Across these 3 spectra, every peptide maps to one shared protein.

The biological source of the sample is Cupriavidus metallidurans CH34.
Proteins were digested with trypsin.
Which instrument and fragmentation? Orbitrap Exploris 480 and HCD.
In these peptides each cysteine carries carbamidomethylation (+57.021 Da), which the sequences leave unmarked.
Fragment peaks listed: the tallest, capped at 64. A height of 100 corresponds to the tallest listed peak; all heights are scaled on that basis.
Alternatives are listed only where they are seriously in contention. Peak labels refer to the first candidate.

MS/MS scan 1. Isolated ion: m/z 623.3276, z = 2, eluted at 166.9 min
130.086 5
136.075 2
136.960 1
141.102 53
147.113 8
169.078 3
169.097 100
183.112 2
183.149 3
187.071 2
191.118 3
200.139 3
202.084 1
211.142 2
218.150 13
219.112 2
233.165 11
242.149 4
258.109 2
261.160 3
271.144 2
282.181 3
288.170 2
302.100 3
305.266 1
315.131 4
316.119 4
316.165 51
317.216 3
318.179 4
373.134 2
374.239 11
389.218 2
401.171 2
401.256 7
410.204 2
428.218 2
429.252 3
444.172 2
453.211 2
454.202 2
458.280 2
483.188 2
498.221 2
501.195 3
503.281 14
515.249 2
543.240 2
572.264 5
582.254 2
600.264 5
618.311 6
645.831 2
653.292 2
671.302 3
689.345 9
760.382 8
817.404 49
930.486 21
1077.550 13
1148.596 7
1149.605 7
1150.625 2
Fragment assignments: y1-NH3 (130.086); a2 (141.102); y1 (147.113); b2 (169.097); internal AD (187.071); internal AF-CO (191.118); y2-H2O (200.139); y2 (218.150); internal AF (219.112); internal FL-CO (233.165); internal LGA (242.149); internal AAD (258.109); internal FL (261.160); a3 (288.170); internal DEG (302.100); internal GAAD (315.131); b3 (316.165); y3 (317.216); internal FLG (318.179); internal ADEG (373.134); y4 (374.239); internal AFLG (389.218); a4 (401.256); b4 (429.252); y5 (503.281); y6 (618.311); y7 (689.345); y8 (760.382); y9 (817.404); y10 (930.486); y11 (1077.550); y12 (1148.596); y12 isotope (1149.605)
Assignment: PAFLGAADEGVAK (near certain, 99%)

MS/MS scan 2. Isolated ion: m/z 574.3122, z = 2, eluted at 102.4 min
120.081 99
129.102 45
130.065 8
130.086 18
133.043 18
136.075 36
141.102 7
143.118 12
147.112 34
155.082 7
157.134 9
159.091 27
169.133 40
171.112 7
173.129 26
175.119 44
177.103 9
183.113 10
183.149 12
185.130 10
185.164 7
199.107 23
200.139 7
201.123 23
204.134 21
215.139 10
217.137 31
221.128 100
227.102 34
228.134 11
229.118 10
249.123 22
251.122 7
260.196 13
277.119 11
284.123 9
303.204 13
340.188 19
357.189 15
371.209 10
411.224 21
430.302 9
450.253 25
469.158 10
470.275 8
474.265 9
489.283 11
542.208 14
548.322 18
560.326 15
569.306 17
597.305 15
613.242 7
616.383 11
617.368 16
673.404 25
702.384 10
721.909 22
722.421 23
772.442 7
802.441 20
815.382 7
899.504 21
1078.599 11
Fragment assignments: Imm-F (120.081); y1-H2O (129.102); y1-NH3 (130.086); y1 (147.112); Imm-W (159.091); y2 (204.134); a2 (221.128); b2 (249.123); y3 (303.204); internal PEI (340.188); internal AWV (357.189); internal IAW (371.209); internal PEIA (411.224); y8 2+ (450.253); internal IAWV (470.275); y4 (489.283); y5 (560.326); internal PEIAW (597.305); y6 (673.404); y7 (802.441); y8 (899.504)
Assignment: TFPEIAWVGK (near certain, 99%)

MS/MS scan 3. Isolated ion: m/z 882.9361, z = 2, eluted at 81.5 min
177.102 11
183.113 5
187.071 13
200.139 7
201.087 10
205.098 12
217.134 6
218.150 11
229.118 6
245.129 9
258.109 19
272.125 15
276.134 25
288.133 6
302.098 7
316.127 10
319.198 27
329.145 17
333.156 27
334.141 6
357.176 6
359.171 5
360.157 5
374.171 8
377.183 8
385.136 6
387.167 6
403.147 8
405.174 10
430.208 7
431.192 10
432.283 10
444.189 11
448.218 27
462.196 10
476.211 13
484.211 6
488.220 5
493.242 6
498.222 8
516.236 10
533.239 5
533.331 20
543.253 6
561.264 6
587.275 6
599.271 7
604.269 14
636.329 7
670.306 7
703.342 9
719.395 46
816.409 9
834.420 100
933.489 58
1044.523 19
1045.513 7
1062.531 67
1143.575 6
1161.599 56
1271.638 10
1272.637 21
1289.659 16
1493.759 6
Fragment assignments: internal GF-CO (177.102); internal EG (187.071); y2-H2O (200.139); internal AE (201.087); internal GF (205.098); y2 (218.150); internal VE (229.118); internal AEG (258.109); b3 (272.125); internal FQ (276.134); internal N(deam)GE (302.098); internal EGF-H2O (316.127); y3 (319.198); b4 (329.145); internal GFQ (333.156); internal EGF (334.141); internal QVE (357.176); internal N(deam)GET (403.147); internal AEGF (405.174); y4 (432.283); a5 (448.218); internal EGFQ (462.196); b5 (476.211); y5 (533.331); b6 (604.269); y12-H2O 2+ (636.329); b7 (703.342); y7 (719.395); y8-H2O (816.409); y8 (834.420); y9 (933.489); y10-H2O (1044.523); y10-NH3 (1045.513); y10 (1062.531); y11 (1161.599); y12-H2O (1271.638); y12-NH3 (1272.637); y12 (1289.659); y14 (1493.759)
Assignment: AAEGFQVEVN(deam)GETLTAK (near certain, 99%)

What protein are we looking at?
Dihydrolipoyl dehydrogenase (odhL, Q1LLP9).

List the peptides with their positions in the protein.
AAEGFQVEVNGETLTAK (130-146), PAFLGAADEGVAK (215-227), TFPEIAWVGK (361-370).

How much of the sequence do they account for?
Out of 474 residues, 40; that is 8%.